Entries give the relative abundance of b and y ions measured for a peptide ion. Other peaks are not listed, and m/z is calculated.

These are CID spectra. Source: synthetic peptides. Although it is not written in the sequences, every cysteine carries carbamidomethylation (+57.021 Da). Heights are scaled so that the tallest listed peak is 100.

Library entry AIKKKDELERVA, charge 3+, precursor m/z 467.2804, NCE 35
157.12 [15] b3 2+
185.13 [5] b2
285.21 [6] b5 2+
294.18 [1] y5 2+
342.72 [10] b6 2+
345.22 [6] y3
358.70 [2] y6 2+
407.25 [9] b7 2+
416.21 [2] y7 2+
441.32 [5] b4
474.27 [14] y4
480.26 [10] y8 2+
528.31 [3] b9 2+
544.31 [32] y9 2+
569.41 [4] b5
587.35 [18] y5
606.36 [3] b10 2+
608.36 [100] y10 2+
655.89 [4] b11 2+
664.90 [8] y11 2+
684.44 [2] b6
716.39 [15] y6
831.42 [8] y7
959.52 [4] y8

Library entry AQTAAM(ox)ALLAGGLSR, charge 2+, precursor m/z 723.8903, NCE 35
262.15 [10] y2
301.15 [6] b3
372.19 [4] b4
375.24 [8] y3
432.26 [23] y4
443.22 [6] b5
489.28 [98] y5
502.78 [6] y10 2+
538.30 [4] y11 2+
560.32 [100] y6
573.82 [8] y12 2+
590.26 [17] b6
624.34 [29] y13 2+
661.30 [17] b7
673.40 [62] y7
688.37 [37] y14 2+
774.38 [23] b8
786.48 [29] y8
857.52 [29] y9
887.47 [46] b9
958.50 [54] b10
1004.56 [27] y10
1015.52 [17] b11
1072.55 [6] b12
1075.59 [27] y11
1146.63 [25] y12
1185.63 [15] b13
1247.68 [23] y13
1272.66 [8] b14

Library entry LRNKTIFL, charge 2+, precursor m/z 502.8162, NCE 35
270.19 [6] b2
279.17 [64] y2
307.19 [2] b5 2+
363.73 [14] b6 2+
384.24 [5] b3
392.25 [5] y3
437.27 [100] b7 2+
446.27 [48] y7 2+
493.30 [25] y4
512.33 [27] b4
613.38 [12] b5
726.46 [91] b6
735.44 [3] y6
873.53 [5] b7